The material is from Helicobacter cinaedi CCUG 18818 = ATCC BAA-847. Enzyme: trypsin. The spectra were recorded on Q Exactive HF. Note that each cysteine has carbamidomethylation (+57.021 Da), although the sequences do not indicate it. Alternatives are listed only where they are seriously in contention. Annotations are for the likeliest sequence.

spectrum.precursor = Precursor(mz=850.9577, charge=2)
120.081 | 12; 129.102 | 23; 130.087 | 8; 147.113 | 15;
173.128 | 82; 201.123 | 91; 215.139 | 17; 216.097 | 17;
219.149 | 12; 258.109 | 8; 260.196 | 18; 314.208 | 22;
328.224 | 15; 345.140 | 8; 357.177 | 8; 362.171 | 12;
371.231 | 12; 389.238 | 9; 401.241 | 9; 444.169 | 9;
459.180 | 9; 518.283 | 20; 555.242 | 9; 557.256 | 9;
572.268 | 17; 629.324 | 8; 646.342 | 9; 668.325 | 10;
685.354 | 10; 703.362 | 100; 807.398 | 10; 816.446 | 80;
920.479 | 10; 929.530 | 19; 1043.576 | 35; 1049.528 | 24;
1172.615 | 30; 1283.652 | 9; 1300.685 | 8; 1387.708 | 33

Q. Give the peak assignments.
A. y1 = 147.11 | y2 = 260.20 | y3 = 389.24 | y4 = 518.28 | y5 = 646.34 | y6 = 703.36 | y7 = 816.45 | y8 = 929.53 | y9 = 1043.58 | y10 = 1172.62 | y11 = 1300.69 | y12 = 1387.71 | b2 = 201.12 | b3 = 314.21 | b4 = 401.24 | y1-18 = 129.10 | y1-17 = 130.09 | y3-18 = 371.23 | y6-18 = 685.35 | y11-17 = 1283.65 | a2 = 173.13 | internal SQ = 216.10 | internal QE = 258.11 | internal SQE = 345.14 | internal ENI = 357.18 | internal GQEE = 444.17 | internal SQEN = 459.18

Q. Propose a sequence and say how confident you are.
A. SLLSQENIIGQEELK (confidence 0.99)

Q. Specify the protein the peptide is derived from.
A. Flagellar assembly protein FliH (fliH, A0AAI8MKX2), residues 2 to 16.

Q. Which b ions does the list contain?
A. b2, b3 and b4.